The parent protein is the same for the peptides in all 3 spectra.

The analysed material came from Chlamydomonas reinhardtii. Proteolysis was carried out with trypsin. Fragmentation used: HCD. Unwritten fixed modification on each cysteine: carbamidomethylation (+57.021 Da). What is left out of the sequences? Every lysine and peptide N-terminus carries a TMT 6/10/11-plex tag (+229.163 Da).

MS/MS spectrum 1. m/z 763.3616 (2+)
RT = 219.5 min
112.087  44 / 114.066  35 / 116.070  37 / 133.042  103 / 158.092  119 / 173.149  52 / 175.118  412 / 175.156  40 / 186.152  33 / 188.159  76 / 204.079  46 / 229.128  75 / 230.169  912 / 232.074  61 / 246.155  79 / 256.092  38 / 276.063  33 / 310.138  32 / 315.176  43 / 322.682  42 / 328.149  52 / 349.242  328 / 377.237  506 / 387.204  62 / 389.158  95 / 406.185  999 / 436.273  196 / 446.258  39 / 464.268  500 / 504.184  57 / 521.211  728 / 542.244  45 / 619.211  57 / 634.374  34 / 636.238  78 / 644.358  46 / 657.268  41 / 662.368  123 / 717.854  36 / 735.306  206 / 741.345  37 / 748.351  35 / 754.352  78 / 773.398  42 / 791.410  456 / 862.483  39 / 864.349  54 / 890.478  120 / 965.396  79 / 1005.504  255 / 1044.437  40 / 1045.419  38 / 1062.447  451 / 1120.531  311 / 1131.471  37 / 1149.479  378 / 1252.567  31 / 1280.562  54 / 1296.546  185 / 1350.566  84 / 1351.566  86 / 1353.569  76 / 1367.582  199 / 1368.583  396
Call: FSPTEVDDCAR
ID confidence: 0.99
Assigned peaks: y1 at 175.12, y2 at 246.16, y3 at 406.19, y4 at 521.21, y5 at 636.24, y6 at 735.31, y7 at 864.35, y8 at 965.40, y9 at 1062.45, y10 at 1149.48, b1 at 377.24, b2 at 464.27, b4 at 662.37, b5 at 791.41, b6 at 890.48, b7 at 1005.50, b8 at 1120.53, b9 at 1280.56, y1-17 at 158.09, y2-17 at 229.13, y3-17 at 389.16, y4-17 at 504.18, y5-17 at 619.21, y9-18 at 1044.44, y9-17 at 1045.42, y10-18 at 1131.47, b2-18 at 446.26, b4-18 at 644.36, b5-18 at 773.40, a1 at 349.24, a2 at 436.27, a4 at 634.37, a6 at 862.48, a9 at 1252.57, precursor-18^2 at 754.35, internal-CA-28 at 204.08, internal-CA at 232.07, internal-DC at 276.06, internal-PTE-18 at 310.14, internal-PTE at 328.15, internal-PTEVD at 542.24, internal-PTEVDD at 657.27, imm. R-17 at 112.09, imm. C(cam) at 133.04, whole tag at 230.17

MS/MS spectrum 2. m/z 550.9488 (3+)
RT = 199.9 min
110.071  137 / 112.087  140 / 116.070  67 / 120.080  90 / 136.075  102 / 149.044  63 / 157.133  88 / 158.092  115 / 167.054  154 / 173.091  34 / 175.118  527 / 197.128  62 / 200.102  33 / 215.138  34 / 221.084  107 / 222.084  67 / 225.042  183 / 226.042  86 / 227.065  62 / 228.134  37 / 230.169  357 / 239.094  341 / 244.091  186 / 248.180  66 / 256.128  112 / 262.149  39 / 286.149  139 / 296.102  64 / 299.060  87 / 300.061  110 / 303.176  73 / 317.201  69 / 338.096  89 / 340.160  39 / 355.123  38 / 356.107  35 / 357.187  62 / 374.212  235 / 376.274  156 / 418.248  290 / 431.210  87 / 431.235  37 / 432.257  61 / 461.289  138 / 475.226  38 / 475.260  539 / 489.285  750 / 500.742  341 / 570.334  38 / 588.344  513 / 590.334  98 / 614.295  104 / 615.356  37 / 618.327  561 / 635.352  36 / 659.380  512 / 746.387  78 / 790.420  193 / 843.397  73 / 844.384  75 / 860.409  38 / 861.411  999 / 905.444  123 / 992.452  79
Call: STAEQDMALTAQR
ID confidence: 0.99
Assigned peaks: y1 at 175.12, y2 at 303.18, y3 at 374.21, y4 at 475.26, y5 at 588.34, y6 at 659.38, y7 at 790.42, y8 at 905.44, b1 at 317.20, b2 at 418.25, b3 at 489.29, b4 at 618.33, b5 at 746.39, b6 at 861.41, b7 at 992.45, y1-17 at 158.09, y2-17 at 286.15, y3-17 at 357.19, y5-18 at 570.33, b6-18 at 843.40, b6-17 at 844.38, a3 at 461.29, a4 at 590.33, internal-TA at 173.09, internal-LT-18 at 197.13, internal-AQ at 200.10, internal-LT at 215.14, internal-QD at 244.09, imm. R-17 at 112.09, whole tag at 230.17

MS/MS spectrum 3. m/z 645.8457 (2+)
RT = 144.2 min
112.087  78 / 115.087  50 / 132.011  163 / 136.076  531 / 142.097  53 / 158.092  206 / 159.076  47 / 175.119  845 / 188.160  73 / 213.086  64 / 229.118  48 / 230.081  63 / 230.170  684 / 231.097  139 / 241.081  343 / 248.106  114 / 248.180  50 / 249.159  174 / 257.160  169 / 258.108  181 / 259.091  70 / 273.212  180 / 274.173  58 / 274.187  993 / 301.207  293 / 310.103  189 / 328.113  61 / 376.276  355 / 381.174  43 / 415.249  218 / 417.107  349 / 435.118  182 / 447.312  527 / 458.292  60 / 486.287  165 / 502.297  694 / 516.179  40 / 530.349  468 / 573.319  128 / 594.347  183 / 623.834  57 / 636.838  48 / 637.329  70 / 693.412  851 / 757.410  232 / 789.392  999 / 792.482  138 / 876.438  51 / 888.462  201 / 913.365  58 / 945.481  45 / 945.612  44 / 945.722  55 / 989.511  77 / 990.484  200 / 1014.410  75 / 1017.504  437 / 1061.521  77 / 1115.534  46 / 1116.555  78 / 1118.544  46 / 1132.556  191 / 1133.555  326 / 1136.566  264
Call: ANASTDVEVR
ID confidence: 0.99
Assigned peaks: y1 at 175.12, y2 at 274.19, y4 at 502.30, y8 at 876.44, y9 at 990.48, b1 at 301.21, b2 at 415.25, b3 at 486.29, b4 at 573.32, b6 at 789.39, b7 at 888.46, b8 at 1017.50, y1-17 at 158.09, y2-17 at 257.16, a1 at 273.21, a3 at 458.29, a8 at 989.51, precursor-18^2 at 636.84, precursor-17^2 at 637.33, internal-AS at 159.08, internal-VE at 229.12, imm. R-17 at 112.09, whole tag at 230.17

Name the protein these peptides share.
Uncharacterized protein (CHLRE_01g025400v5, A0A2K3E6E5).